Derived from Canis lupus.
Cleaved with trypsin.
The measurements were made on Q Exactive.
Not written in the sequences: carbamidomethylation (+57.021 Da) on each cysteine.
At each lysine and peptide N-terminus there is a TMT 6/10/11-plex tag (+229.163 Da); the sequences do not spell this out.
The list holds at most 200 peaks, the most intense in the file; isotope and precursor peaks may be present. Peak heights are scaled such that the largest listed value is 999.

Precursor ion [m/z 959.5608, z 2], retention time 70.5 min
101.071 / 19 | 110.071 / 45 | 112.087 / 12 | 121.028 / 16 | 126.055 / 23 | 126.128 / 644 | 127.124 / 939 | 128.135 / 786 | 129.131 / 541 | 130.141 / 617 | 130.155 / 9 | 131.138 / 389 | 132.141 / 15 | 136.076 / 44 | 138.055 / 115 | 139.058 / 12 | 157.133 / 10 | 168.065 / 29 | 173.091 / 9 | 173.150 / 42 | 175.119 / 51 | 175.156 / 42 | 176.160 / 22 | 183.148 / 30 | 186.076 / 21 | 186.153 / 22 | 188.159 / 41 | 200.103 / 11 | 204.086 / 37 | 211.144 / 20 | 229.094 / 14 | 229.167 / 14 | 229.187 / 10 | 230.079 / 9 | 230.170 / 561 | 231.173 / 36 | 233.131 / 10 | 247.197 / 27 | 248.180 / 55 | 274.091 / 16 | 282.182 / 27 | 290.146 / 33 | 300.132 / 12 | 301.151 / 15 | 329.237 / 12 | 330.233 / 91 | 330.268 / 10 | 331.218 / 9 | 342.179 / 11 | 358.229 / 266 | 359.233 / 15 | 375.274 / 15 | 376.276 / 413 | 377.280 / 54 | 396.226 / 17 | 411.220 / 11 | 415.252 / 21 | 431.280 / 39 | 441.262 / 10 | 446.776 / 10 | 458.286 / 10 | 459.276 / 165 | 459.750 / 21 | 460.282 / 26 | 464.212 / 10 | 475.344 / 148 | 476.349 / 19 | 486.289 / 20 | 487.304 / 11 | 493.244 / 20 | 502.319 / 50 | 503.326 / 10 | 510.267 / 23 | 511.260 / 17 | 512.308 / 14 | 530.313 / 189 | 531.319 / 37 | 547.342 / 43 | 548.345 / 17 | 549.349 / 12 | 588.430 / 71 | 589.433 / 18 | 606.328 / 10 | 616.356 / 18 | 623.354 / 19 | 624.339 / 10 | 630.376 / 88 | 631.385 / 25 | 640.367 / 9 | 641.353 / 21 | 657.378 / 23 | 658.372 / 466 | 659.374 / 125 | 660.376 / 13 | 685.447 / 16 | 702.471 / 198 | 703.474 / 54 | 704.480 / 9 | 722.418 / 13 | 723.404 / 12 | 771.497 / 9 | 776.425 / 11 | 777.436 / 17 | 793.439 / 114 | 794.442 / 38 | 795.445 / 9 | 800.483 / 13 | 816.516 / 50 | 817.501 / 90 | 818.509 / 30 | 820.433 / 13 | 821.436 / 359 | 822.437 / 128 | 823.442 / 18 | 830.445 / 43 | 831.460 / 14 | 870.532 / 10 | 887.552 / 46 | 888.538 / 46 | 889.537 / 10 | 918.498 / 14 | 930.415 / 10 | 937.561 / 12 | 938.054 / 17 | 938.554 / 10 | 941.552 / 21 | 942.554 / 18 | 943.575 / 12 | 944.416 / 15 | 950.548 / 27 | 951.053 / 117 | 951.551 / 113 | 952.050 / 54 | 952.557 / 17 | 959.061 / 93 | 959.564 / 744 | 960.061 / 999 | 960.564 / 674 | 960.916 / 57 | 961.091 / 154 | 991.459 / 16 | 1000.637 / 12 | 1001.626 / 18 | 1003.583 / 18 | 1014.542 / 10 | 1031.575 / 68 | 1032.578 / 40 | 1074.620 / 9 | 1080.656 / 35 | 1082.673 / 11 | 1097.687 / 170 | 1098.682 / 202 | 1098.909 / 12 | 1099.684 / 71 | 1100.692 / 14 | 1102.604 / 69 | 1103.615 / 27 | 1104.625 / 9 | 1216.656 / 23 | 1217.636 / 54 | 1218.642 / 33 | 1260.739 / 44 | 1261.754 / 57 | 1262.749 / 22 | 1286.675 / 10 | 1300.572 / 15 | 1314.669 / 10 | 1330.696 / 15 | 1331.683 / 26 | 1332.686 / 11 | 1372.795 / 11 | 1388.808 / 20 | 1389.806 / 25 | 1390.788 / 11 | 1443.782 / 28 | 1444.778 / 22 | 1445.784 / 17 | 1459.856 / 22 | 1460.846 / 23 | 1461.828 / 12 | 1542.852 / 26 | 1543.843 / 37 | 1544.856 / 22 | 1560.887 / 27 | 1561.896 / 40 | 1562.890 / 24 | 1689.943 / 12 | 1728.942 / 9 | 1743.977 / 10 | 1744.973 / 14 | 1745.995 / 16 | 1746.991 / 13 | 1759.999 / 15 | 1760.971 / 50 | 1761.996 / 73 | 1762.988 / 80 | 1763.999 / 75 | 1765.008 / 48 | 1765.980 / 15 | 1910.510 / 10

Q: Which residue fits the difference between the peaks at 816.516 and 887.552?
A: gap=71.036; residue=alanine (A); residue mass=71.037

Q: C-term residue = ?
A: K, that is, lysine.

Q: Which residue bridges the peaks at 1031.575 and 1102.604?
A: It works out to 71.029, which fits alanine (A) (residue mass 71.037).

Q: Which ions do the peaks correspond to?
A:
mz,ion
376.276,y1 +K
475.344,y2 +V
588.430,y3 +L
702.471,y4 +N
816.516,y5 +N
887.552,y6 +A
1000.637,y7 +L
1097.687,y8 +P
1260.739,y9 +Y
1388.808,y10 +Q
1459.856,y11 +A
1560.887,y12 +T
358.229,b1 +Q
459.276,b2 +T
530.313,b3 +A
658.372,b4 +Q
821.436,b5 +Y
918.498,b6 +P
1031.575,b7 +L
1102.604,b8 +A
1216.656,b9 +N
1330.696,b10 +N
1443.782,b11 +L
1542.852,b12 +V
685.447,y4-17
870.532,y6-17
1080.656,y8-17
441.262,b2-18
512.308,b3-18
640.367,b4-18
641.353,b4-17
1014.542,b7-17
330.233,a1
431.280,a2
502.319,a3
630.376,a4
793.439,a5
1003.583,a7
1074.620,a8
950.548,parent-18^2+
951.053,parent-17^2+
959.564,parent^2+
173.091,internal-TA
183.148,internal-PL-28
200.103,internal-AQ
211.144,internal-PL
229.094,internal-NN
282.182,internal-PLA
300.132,internal-ANN
301.151,internal-TAQ
342.179,internal-NNL
396.226,internal-PLAN
464.212,internal-TAQY
510.267,internal-PLANN
623.354,internal-PLANNL
101.071,immonium Q
136.076,immonium Y
230.170,whole tag
126.128,reporter
127.124,reporter
128.135,reporter
129.131,reporter
130.141,reporter
131.138,reporter
132.141,reporter isotope
231.173,whole tag isotope
359.233,b1 isotope
377.280,y1 isotope
460.282,b2 isotope
476.349,y2 isotope
503.326,a3 isotope
531.319,b3 isotope
589.433,y3 isotope
631.385,a4 isotope
659.374,b4 isotope
660.376,b4 2nd isotope
703.474,y4 isotope
704.480,y4 2nd isotope
794.442,a5 isotope
795.445,a5 2nd isotope
822.437,b5 isotope
823.442,b5 2nd isotope
951.551,parent-17^2+ isotope
952.050,parent-17^2+ 2nd isotope
952.557,parent-17^2+ 3rd isotope
960.061,parent^2+ isotope
960.564,parent^2+ 2nd isotope
1032.578,b7 isotope
1098.682,y8 isotope
1099.684,y8 2nd isotope
1100.692,y8 3rd isotope
1103.615,b8 isotope
1104.625,b8 2nd isotope
1389.806,y10 isotope
1444.778,b11 isotope
1445.784,b11 2nd isotope
1543.843,b12 isotope
1544.856,b12 2nd isotope
1561.896,y12 isotope
1562.890,y12 2nd isotope

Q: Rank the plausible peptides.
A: QTAQYPLANNLVK
Chance of being right: 99%
Next best: n/a

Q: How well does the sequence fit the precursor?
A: From the calculated m/z, 959.5617, an error of -1.0 ppm follows.

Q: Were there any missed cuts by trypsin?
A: No missed cleavages.